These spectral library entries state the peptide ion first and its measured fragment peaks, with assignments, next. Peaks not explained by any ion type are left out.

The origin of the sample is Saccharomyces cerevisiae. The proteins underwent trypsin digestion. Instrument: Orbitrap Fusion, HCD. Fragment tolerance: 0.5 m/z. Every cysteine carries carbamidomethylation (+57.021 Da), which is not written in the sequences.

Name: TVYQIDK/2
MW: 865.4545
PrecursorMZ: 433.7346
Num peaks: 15
129.06 12 y1-H2O
136.05 18 Y immonium
147.06 10 y1
173.09 100 a2
201.14 14 b2
262.04 13 y2
357.14 3 y3-H2O
375.18 20 y3
376.20 4 y3 M+1
485.24 4 y4-H2O
486.18 6 y4-NH3
503.24 6 y4
666.29 44 y5
667.32 17 y5 M+1
765.35 3 y6
Assignment confidence: confident

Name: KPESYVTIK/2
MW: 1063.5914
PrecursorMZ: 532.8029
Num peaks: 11
129.16 86 y1-H2O
136.01 33 Y immonium
147.06 71 y1
226.08 28 b2
361.23 30 y3
443.25 43 y4-NH3
523.50 95 prec-H2O^2+
704.34 38 b6
805.38 34 b7
936.49 100 y8
937.49 42 y8 M+1
Assignment confidence: confident